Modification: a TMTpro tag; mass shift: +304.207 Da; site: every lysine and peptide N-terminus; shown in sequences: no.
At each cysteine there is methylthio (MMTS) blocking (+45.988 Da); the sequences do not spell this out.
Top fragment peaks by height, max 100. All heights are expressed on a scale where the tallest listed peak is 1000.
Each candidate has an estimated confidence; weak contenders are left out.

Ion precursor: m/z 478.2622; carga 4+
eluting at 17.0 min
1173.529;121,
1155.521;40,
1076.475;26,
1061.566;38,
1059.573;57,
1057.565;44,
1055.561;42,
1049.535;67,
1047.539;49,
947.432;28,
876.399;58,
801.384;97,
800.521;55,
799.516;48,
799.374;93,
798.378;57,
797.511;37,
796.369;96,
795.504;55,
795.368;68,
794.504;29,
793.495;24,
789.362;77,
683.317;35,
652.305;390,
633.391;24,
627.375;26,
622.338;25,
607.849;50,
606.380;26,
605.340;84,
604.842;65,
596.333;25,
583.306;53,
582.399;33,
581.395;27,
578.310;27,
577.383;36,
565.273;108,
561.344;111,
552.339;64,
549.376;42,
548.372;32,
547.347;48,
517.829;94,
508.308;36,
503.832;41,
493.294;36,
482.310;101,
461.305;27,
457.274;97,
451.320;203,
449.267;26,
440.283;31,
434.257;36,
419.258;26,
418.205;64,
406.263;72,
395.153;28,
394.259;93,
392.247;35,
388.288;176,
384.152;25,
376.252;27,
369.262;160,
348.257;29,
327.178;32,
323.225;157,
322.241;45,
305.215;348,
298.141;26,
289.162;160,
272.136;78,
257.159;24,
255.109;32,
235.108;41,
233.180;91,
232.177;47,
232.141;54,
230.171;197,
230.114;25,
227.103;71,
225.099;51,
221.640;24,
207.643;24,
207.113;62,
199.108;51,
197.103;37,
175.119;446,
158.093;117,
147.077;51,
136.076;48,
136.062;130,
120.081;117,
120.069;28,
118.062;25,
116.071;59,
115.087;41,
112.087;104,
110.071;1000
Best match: KPEASHSFENR 0.99
PTMs: only the fixed ones
Elemental formula: C71[13C]14H134N20[15N]4O25
Calculated mass: 1909.0303 Da
Precursor error: -5.5 ppm
Intensity explained: 53%
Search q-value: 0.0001
Protein: Isoform 2 of NADH dehydrogenase [ubiquinone] flavoprotein 3, mitochondrial (NDUFV3, P56181-2)
Location: 187-197
Protein's organism: Homo sapiens
Measured neutral mass: 1909.020 Da
Order taken from the database: none
Peak assignments: 110.071 [imm H], 175.119 [y(1)], 652.305 [y(5)], 305.215 [whole tag], 369.262 [b(1)(2+)], 289.162 [y(2)], 1173.529 [y(10)], 158.093 [y(1)-NH3], 120.081 [imm F], 561.344 [b(5)(2+)], 565.273 [y(4)], 112.087 [imm R-NH3], 482.310 [b(3)(2+)], 517.829 [b(4)(2+)], 272.136 [y(2)-NH3], 789.362 [y(6)], 227.103 [internal-PE], 552.339 [b(5)-H2O(2+)], 418.205 [y(3)], 207.113 [internal-SF-CO], 876.399 [y(7)], 225.099 [internal-SH], 199.108 [internal-PE-CO], 235.108 [internal-SF], 1155.521 [y(10)-H2O], 197.103 [internal-SH-CO], 947.432 [y(8)], 298.141 [internal-PEA], 449.267 [b(7)(3+)], 1076.475 [y(9)]

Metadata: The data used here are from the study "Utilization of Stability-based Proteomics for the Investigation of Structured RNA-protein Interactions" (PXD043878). Species: Homo sapiens. Recorded for this sample: strain: LNCaP; material: nuclear lysate. For digestion, trypsin was used. MS2 spectra: HCD, acquired on Orbitrap Exploris 480.